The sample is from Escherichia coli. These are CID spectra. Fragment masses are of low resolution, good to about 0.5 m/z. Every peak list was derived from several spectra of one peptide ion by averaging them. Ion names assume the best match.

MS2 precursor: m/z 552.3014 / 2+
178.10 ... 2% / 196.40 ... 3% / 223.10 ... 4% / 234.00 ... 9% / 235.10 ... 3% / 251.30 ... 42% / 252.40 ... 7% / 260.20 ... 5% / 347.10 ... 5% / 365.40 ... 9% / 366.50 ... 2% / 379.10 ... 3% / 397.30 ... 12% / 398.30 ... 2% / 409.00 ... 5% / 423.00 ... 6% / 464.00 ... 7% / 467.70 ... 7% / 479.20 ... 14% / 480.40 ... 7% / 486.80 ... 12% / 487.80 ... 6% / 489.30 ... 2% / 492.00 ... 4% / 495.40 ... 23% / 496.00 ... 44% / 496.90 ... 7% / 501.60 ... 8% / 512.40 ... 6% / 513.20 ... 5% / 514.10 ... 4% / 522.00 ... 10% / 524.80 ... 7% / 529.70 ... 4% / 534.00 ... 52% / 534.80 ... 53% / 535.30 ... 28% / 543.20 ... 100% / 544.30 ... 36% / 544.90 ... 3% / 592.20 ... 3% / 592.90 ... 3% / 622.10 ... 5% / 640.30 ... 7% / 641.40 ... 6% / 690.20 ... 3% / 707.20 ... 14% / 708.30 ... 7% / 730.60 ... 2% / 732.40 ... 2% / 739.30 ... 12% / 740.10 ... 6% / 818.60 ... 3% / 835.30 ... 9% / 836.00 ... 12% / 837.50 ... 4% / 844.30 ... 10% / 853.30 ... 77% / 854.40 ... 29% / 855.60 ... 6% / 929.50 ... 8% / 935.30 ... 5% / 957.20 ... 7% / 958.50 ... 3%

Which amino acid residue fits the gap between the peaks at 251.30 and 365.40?
The spacing of 114.10 matches asparagine (N), whose residue mass is 114.04.

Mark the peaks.
223.10 → a2
234.00 → b2-NH3
251.30 → b2
260.20 → y2
347.10 → b3-H2O
365.40 → b3
366.50 → b3 13C
379.10 → y3-H2O
397.30 → y3
398.30 → y3 13C
479.20 → b8++
486.80 → y8-H2O++
496.00 → y8++
543.20 → precursor-H2O++
592.20 → b5
640.30 → y5
690.20 → b6-NH3
707.20 → b6
708.30 → b6 13C
739.30 → y6
835.30 → y7-H2O
844.30 → b7
853.30 → y7
854.40 → y7 13C
929.50 → a8

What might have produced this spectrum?
IHNVQDHLK
Chance of being right: 99%
Next best: none

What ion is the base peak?
m/z 543.20 represents precursor-H2O++, namely the whole peptide after loss of water.

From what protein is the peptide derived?
DNA protection during starvation protein (dps, P0ABT2), residues 111 to 119.

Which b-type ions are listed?
b2, b3, b5, b6, b7 and b8.

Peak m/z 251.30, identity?
m/z 251.30: b2, the first 2 residues (IH), charge 1+.